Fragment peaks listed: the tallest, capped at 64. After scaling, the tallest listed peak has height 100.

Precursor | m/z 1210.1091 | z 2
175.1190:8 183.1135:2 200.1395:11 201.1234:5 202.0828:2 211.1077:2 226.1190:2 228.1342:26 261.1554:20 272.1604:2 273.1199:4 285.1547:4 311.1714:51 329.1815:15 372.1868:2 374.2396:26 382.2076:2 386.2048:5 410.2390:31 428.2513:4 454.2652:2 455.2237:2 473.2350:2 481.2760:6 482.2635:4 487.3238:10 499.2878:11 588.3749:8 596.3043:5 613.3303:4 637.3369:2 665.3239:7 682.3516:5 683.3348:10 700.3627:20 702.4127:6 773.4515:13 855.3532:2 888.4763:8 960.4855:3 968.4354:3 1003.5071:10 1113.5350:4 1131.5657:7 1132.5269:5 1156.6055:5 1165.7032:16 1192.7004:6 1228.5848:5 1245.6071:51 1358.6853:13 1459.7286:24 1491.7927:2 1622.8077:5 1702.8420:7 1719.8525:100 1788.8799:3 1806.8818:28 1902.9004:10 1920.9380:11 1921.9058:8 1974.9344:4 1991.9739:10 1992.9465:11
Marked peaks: 261.1554: y2 +NK | 374.2396: y3 +I | 487.3238: y4 +I | 588.3749: y5 +T | 702.4127: y6 +N | 773.4515: y7 +A | 888.4763: y8 +D | 1003.5071: y9 +D | 1131.5657: y10 +Q | 1245.6071: y11 +N | 1358.6853: y12 +I | 1459.7286: y13 +T | 1622.8077: y14 +Y | 1719.8525: y15 +P | 1806.8818: y16 +S | 1920.9380: y17 +N | 1991.9739: y18 +A | 228.1342: b2 +NL | 329.1815: b3 +T | 428.2513: b4 +V | 499.2878: b5 +A | 613.3303: b6 +N | 700.3627: b7 +S | 960.4855: b9 +PY | 1228.5848: y11-NH3 | 1702.8420: y15-NH3 | 1788.8799: y16-H2O | 1902.9004: y17-H2O | 1974.9344: y18-NH3 | 211.1077: b2-NH3 | 311.1714: b3-H2O | 410.2390: b4-H2O | 481.2760: b5-H2O | 482.2635: b5-NH3 | 596.3043: b6-NH3 | 682.3516: b7-H2O | 683.3348: b7-NH3 | 1156.6055: b11-H2O | 200.1395: a2 | 183.1135: internal TV-H2O | 201.1234: internal TV | 202.0828: internal NS | 272.1604: internal TVA | 273.1199: internal ANS | 285.1547: internal VAN | 372.1868: internal VANS | 386.2048: internal TVAN
Rank 1: NLTVANSPYTINQDDANTIINK
Chance of being right: 0.99
Molecular formula: C103H167N29O38; Monoisotopic mass: 2418.2027 Da; Mass error: +0.4 ppm; Intensity explained: 88%; Bond coverage: 19 of 21; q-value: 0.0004; Taxon: Nematostella vectensis; Measured neutral mass: 2418.204 Da

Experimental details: Sample from Nematostella vectensis. Protein cleavage by trypsin. For these measurements the instrument was Q Exactive. The software merged each recognised isotope cluster into one peak at charge 1.